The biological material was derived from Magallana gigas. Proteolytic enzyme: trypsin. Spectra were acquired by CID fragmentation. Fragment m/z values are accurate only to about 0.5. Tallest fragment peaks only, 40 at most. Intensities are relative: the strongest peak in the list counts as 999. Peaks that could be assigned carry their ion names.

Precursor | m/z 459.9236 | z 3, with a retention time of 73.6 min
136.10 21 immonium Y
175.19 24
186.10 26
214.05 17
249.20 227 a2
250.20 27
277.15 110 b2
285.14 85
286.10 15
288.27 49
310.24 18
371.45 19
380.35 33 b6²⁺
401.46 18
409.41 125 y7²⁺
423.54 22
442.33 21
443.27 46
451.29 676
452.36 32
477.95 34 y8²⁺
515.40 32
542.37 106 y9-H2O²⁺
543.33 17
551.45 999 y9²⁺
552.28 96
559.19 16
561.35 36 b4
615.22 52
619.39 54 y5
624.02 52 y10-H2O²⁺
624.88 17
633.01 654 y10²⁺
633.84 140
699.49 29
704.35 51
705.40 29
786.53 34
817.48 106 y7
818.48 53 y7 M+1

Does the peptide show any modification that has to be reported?
No, none to report.

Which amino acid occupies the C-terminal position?
That is lysine (K).

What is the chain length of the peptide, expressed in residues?
Number of residues: 11.

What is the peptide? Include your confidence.
IYFHPTPVLYK
Estimated confidence: 0.99